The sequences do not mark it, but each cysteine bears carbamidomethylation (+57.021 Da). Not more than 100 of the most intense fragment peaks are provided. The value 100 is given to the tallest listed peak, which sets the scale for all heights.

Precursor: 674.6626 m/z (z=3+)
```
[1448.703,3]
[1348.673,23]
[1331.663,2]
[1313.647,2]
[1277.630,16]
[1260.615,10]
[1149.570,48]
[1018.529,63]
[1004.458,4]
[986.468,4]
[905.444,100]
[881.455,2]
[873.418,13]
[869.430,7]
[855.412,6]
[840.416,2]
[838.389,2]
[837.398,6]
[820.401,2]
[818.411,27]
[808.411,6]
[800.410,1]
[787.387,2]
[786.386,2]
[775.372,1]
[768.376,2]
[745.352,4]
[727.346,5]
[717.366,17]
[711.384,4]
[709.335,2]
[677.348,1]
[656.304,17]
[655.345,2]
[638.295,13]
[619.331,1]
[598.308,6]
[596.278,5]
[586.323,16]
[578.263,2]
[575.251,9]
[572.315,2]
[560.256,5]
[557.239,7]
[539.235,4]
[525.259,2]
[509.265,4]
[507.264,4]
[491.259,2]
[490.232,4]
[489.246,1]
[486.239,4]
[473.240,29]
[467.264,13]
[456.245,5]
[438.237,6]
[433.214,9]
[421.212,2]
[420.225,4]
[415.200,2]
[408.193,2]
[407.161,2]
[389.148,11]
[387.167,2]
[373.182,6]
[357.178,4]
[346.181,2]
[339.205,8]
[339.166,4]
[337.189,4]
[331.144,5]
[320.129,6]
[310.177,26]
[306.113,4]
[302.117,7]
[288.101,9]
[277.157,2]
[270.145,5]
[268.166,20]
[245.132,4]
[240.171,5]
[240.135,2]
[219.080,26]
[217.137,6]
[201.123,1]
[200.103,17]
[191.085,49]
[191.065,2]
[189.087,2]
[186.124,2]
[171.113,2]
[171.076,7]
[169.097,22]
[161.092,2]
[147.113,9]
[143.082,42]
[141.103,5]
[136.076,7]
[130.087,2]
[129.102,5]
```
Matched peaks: y1 +K = 147.113; y2 +Y = 310.177; y3 +Y = 473.240; y4 +L = 586.323; y5 +M = 717.366; y6 +T = 818.411; y7 +S = 905.444; y8 +L = 1018.529; y9 +M = 1149.570; y10 +Q = 1277.630; y11 +A = 1348.673; y14^2 +PAV = 808.411; b2 +SM = 219.080; b3 +S = 306.113; b4 +T = 407.161; b6 +PA = 575.251; b8 +VA = 745.352; b9 +Q = 873.418; b10 +M = 1004.458; y1-H2O = 129.102; y1-NH3 = 130.087; y6-H2O = 800.410; b3-H2O = 288.101; b4-H2O = 389.148; b6-H2O = 557.239; b7-H2O = 656.304; b8-H2O = 727.346; b9-H2O = 855.412; a2 = 191.085; int PA-CO = 141.103; int ST-CO = 161.092; int PA = 169.097; int ST-H2O = 171.076; int AV = 171.113; int ST = 189.087; int AQ = 200.103; int LS = 201.123; int ML-CO = 217.137; int ML = 245.132; int PAV = 268.166; int TPA = 270.145; int LY = 277.157; int MST-H2O = 302.117; int MST = 320.129; int AQM = 331.144; int PAVA = 339.205; int TML = 346.181; int STPA = 357.178; int MLY = 408.193; int MLST = 433.214; int PAVAQ = 467.264; Y immonium = 136.076
Candidates, best first: {"SMSTPAVAQMLSTMLYYK": "99%"}
Formula: C89H144N20O27S3
Cleavages seen: 15 of 17
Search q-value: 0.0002
Neutral mass: 2020.966 Da
Order not fixed by the main ion series: S1-M2, P5-A6

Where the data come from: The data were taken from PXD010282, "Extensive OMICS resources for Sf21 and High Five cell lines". The study's record names Spodoptera frugiperda and Trichoplusia ni. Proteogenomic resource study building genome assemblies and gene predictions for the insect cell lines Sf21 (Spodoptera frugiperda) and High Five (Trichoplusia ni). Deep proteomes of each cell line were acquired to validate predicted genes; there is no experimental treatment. The digestion used trypsin. Peaks come from MaxQuant's processed lists, in which most multiply charged fragments are given as 1+.